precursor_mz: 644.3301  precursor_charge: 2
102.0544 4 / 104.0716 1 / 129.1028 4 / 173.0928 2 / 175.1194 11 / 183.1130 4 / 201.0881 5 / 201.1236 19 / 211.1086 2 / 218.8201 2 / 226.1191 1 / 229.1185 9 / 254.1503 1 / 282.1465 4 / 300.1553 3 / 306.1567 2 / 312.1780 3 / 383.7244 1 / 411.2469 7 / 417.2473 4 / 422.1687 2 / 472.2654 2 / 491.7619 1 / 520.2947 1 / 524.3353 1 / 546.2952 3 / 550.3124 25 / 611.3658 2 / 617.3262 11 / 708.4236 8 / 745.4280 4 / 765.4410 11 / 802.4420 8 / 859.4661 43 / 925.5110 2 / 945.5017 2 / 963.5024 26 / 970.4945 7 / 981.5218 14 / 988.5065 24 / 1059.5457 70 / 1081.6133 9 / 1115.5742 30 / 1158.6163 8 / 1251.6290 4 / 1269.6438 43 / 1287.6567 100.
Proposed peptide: EVAEGGKAELER
Confidence: near certain, 99%
Runners-up: none close
Theoretical neutral mass: 1286.6466 Da
Explained intensity: 62%
Backbone bonds with an ion: 10 of 11
Protein: Hsp90 co-chaperone Cdc37 (CDC37, Q16543)
Species: Homo sapiens
Order taken from the database: L10-E11
Fragment annotation: 102.05 a1, 173.09 internal AE-CO, 175.12 y1, 201.09 internal AE, 201.12 a2, 211.11 b2-H2O, 229.12 b2, 282.15 b3-H2O, 300.16 b3, 417.25 y3, 546.30 y4, 617.33 y5, 745.43 y6, 802.44 y7, 859.47 y8, 970.49 y9-H2O, 988.51 y9, 1059.55 y10, 1158.62 y11, 1287.66 p

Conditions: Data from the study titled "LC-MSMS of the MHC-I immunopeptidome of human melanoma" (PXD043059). Sample species: Homo sapiens. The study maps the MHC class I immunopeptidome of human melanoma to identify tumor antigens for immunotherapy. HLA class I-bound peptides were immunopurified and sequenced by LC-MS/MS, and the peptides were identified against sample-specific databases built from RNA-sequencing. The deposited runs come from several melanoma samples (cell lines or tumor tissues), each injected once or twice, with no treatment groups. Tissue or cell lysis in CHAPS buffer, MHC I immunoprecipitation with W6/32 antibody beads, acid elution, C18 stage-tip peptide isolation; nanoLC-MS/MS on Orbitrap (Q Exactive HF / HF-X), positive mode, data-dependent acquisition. Sample details: extract: MHC class I immunoprecipitated peptides. Protease digestion: not performed.